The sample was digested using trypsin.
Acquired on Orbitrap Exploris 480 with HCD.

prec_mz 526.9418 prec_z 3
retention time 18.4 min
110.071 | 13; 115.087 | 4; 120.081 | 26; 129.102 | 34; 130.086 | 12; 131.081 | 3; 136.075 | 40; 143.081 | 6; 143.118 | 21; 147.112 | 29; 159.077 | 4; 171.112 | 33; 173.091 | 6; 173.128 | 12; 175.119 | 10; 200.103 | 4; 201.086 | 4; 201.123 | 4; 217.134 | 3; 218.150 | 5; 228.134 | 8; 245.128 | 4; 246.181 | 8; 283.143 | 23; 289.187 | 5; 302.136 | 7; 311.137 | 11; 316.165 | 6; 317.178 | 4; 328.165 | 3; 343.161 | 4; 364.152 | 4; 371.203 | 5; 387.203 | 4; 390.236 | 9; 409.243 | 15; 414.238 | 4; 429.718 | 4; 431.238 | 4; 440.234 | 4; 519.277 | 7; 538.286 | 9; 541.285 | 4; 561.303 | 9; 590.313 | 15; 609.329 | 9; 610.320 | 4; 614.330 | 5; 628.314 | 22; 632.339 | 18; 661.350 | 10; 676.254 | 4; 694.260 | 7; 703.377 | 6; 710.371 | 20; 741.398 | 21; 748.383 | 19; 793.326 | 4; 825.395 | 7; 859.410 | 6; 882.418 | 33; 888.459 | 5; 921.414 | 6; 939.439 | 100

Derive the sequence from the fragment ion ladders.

The precursor m/z of 526.9418 at charge 3+ translates to a neutral mass of 1577.804 Da.

Take water plus a proton (19.018) as the start and read the y series from the C-terminus:
y1 147.112: +128.094 = K
y2 218.150: +71.038 = A
y3 289.187: +71.037 = A
y4 390.236: +101.049 = T
y5 519.277: +129.041 = E
y6 590.313: +71.036 = A
y7 661.350: +71.037 = A
y8 748.383: +87.033 = S
Beyond the last y ion, up to the whole peptide (MH+): 830.43 = an unread stretch

For the b series, read from the N-terminus and start from a proton (1.007):
b(n) 414.238: +413.231 = an unread stretch
b(n) 561.303: +147.065 = F
b(n) 632.339: +71.036 = A
b(n) 703.377: +71.038 = A

Across the two ladders, b 703.377 to the complement of y 748.383: 128.06 = Q

Putting the steps together: [gap 413.231]FAAQSAAETAAK. This is not a full sequence.

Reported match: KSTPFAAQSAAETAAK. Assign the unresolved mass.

KSTP accounts for the 413.231 gap (calc. 413.227).
Calculated mass 1577.805 Da; observed 1577.804 Da.

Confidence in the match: near certain
Matched peaks: 129.10 [y1-H2O], 147.11 [y1], 120.08 [Imm-F], 748.38 [y8], 632.34 [b6], 590.31 [y6], 130.09 [y1-NH3], 661.35 [y7], 561.30 [b5], 390.24 [y4], 302.14 [int(AET)], 519.28 [y5], 703.38 [b7], 859.41 [y9-NH3], 316.17 [int(PFA)], 614.33 [b6-H2O], 218.15 [y2], 289.19 [y3], 414.24 [b4], 387.20 [int(PFAA)], 201.12 [y2-NH3], 429.72 [y9-H2O++]
Probably co-isolated: LGGDTAEYVK, charge 2, m/z 526.77; its peaks: 171.11 [b2], 228.13 [b3], 246.18 [y2], 343.16 [b4], 409.24 [y3], 538.29 [y4], 710.37 [y6], 825.40 [y7], 882.42 [y8], 939.44 [y9]